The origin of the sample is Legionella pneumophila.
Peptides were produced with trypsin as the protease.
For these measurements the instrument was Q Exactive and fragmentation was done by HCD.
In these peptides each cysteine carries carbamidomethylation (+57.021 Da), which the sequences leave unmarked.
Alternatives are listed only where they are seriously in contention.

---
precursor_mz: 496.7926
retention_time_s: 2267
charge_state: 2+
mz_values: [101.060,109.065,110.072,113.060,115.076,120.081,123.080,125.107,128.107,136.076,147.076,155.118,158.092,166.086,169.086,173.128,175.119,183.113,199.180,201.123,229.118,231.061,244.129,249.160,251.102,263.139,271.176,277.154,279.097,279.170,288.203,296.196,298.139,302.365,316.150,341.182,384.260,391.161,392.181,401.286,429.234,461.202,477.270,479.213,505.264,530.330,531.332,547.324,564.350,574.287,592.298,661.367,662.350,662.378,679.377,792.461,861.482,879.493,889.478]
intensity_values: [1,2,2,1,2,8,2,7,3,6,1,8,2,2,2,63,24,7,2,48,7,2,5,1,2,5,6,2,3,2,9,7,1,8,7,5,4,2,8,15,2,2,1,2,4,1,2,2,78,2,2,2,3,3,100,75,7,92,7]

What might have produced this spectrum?
- LSIDYLIR (almost certain, 99%)

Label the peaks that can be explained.
136.076 -> imm(Y), 158.092 -> y1-NH3+, 173.128 -> a2+, 175.119 -> y1+, 183.113 -> b2-H2O+, 201.123 -> b2+, 229.118 -> int ID, 249.160 -> int YL-CO, 251.102 -> int DY-CO, 271.176 -> y2-NH3+, 277.154 -> int YL, 279.097 -> int DY, 288.203 -> y2+, 296.196 -> b3-H2O+, 298.139 -> int SID-H2O, 316.150 -> int SID, 384.260 -> y3-NH3+, 392.181 -> int IDY, 401.286 -> y3+, 429.234 -> b4+, 479.213 -> int SIDY, 505.264 -> int IDYL, 547.324 -> y4-NH3+, 564.350 -> y4+, 574.287 -> b5-H2O+, 592.298 -> b5+, 661.367 -> y5-H2O+, 662.350 -> y5-NH3+, 679.377 -> y5+, 792.461 -> y6+, 861.482 -> y7-H2O+, 879.493 -> y7+